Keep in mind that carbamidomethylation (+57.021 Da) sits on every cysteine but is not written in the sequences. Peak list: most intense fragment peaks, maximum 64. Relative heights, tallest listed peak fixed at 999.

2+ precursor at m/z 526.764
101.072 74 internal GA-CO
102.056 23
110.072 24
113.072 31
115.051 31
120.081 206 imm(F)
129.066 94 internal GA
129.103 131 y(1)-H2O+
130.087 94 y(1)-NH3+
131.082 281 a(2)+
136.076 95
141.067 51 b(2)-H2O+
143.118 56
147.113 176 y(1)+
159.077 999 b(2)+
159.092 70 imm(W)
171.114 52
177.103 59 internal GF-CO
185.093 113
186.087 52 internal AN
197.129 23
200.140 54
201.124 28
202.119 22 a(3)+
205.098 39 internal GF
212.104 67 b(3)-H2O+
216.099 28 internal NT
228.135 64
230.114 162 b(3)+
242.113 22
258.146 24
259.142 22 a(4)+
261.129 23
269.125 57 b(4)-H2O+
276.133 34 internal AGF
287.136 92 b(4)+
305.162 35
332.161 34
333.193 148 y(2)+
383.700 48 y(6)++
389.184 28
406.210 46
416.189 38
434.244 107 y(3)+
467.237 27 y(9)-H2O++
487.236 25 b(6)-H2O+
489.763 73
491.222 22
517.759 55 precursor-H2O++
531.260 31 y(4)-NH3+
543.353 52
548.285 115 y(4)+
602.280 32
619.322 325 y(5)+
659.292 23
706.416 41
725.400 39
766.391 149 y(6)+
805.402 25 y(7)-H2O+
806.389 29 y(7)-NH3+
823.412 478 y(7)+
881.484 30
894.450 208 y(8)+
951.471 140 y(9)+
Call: TGAGFANTWK (confident, 99%)
Modifications: none; Formula: C48H69N13O14; Calculated mass: 1051.5087 Da; Explained intensity: 80%; Source protein: Mucin-2 (MUC2, Q02817); Organism: Homo sapiens; Residues the ladder does not order: none

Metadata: The specimen is from Homo sapiens. Recorded for this sample: material: colorectal tissue, microdissected cells (FFPE); clinical group: normal mucosa. The experiment used HCD for fragmentation.